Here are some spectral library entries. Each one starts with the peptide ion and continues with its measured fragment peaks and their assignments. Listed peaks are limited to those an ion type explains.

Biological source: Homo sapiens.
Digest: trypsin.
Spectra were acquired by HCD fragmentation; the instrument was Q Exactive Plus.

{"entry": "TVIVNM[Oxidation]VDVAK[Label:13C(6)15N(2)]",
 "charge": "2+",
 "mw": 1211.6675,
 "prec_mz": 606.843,
 "peaks": [[137.117, 26, "y1-H2O"], [155.128, 44, "y1"], [173.129, 999, "a2"], [185.165, 187, "internal VI-CO"], [201.124, 597, "b2"], [213.160, 73, "internal VI"], [226.164, 57, "y2"], [262.087, 41, "internal NM[Oxidation]"], [314.209, 108, "b3"], [325.233, 40, "y3"], [361.153, 26, "internal VNM[Oxidation]"], [400.707, 21, "y7^2"], [440.261, 75, "y4"], [450.241, 21, "y8^2"], [474.240, 22, "internal IVNM[Oxidation]"], [476.181, 57, "internal NM[Oxidation]VD"], [539.328, 53, "y5"], [622.365, 21, "y6-CH4SO"], [686.369, 47, "y6"], [736.408, 141, "y7-CH4SO"], [783.385, 21, "y7-NH3"], [800.408, 284, "y7"], [835.477, 152, "y8-CH4SO"], [899.477, 234, "y8"], [948.562, 168, "y9-CH4SO"], [1012.560, 222, "y9"]]}
Chance of being right: 99%

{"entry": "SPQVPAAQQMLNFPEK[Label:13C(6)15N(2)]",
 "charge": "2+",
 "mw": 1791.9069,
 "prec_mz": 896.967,
 "peaks": [[157.097, 128, "a2"], [185.093, 91, "b2"], [226.119, 187, "internal PQ"], [295.141, 140, "b3-H2O"], [313.151, 516, "b3"], [325.188, 91, "internal PQV"], [381.223, 208, "y3"], [384.224, 250, "a4"], [394.208, 75, "b4-H2O"], [412.219, 374, "b4"], [528.291, 85, "y4"], [642.333, 103, "y5"], [691.356, 121, "y12^2"], [886.462, 76, "y7"], [1125.558, 82, "y9-NH3"], [1213.613, 88, "y10"], [1364.680, 144, "y12-NH3"], [1381.706, 999, "y12"]]}
Chance of being right: 99%